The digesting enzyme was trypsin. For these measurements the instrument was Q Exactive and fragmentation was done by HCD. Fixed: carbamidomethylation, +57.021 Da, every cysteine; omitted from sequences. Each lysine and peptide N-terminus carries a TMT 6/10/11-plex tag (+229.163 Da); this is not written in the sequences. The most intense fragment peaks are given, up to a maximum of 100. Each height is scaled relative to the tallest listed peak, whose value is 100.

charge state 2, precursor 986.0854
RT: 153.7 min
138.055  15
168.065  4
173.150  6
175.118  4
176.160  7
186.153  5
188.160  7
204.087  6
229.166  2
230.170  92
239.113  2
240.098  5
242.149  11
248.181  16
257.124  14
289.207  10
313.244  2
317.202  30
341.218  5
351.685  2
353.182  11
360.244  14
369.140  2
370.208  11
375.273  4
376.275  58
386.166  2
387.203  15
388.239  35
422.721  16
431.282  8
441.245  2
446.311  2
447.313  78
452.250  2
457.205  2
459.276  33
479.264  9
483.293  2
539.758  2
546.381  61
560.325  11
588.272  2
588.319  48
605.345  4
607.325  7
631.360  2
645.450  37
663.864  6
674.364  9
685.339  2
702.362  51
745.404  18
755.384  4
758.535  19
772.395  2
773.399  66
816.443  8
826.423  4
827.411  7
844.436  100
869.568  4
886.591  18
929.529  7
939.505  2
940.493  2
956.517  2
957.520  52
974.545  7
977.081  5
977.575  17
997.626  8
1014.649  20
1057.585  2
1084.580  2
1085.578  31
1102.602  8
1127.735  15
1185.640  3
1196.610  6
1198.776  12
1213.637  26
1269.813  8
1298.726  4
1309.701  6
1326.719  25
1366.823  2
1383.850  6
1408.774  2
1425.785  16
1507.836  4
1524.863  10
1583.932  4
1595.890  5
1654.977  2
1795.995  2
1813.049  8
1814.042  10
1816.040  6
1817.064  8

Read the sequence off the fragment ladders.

For precursor m/z 986.0854 and charge 2+: neutral mass 1970.156 Da.

Start at 19.018 (water plus a proton) and follow the y series from the C-terminus:
y1 376.275: +357.257 = K(+229.16)
y2 447.313: +71.038 = A
y3 546.381: +99.068 = V
y4 645.450: +99.069 = V
y5 758.535: +113.085 = L/I
y6 886.591: +128.056 = Q
y7 1014.649: +128.058 = Q
y8 1127.735: +113.086 = L/I
y9 1198.776: +71.041 = A
y10 1269.813: +71.037 = A
y11 1383.850: +114.037 = N
y13 1583.932: +200.082 = a gap, perhaps A + E
y14 1654.977: +71.045 = A
Difference between MH+ and the last y ion: 316.19 = S with the terminal +229.16

With a proton (1.007) as the starting point, the b ladder from the N-terminus reads:
b1 317.202: +316.195 = S with the terminal +229.16
b2 388.239: +71.037 = A
b3 459.276: +71.037 = A
b4 588.319: +129.043 = E
b5 702.362: +114.043 = N
b6 773.399: +71.037 = A
b7 844.436: +71.037 = A
b8 957.520: +113.084 = L/I
b9 1085.578: +128.058 = Q
b10 1213.637: +128.059 = Q
b11 1326.719: +113.082 = L/I
b12 1425.785: +99.066 = V
b13 1524.863: +99.078 = V
b14 1595.890: +71.027 = A
The whole peptide (MH+ - H2O) lies 357.26 above the last b ion, matching K(+229.16)

matched_peptide = SAAENAALQQLVVAK; calculated_mass = 1970.157 Da. These steps cannot tell L from I.

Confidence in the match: 0.99
Fragment assignments:
whole tag 230.170
internal-LQ 242.149
internal-QQ 257.124
a1 289.207
b1 317.202
internal-QLV 341.218
a2 360.244
internal-LQQ 370.208
y1 376.275
internal-AAEN 386.166
b2 388.239
a3 431.282
internal-ALQQ 441.245
y2 447.313
b3 459.276
internal-LQQL 483.293
y3 546.381
a4 560.325
b4 588.319
y4 645.450
a5 674.364
b5-NH3 685.339
b5 702.362
a6 745.404
b6-H2O 755.384
y5 758.535
b6 773.399
a7 816.443
b7-H2O 826.423
b7-NH3 827.411
b7 844.436
y6-NH3 869.568
y6 886.591
a8 929.529
b8-H2O 939.505
b8-NH3 940.493
b8 957.520
parent-H2O²⁺ 977.081
parent-NH3²⁺ 977.575
y7-NH3 997.626
y7 1014.649
a9 1057.585
b9 1085.578
y8 1127.735
a10 1185.640
b10-NH3 1196.610
y9 1198.776
b10 1213.637
y10 1269.813
a11 1298.726
b11-NH3 1309.701
b11 1326.719
y11-NH3 1366.823
y11 1383.850
b12-NH3 1408.774
b12 1425.785
b13-NH3 1507.836
b13 1524.863
y13 1583.932
b14 1595.890
y14 1654.977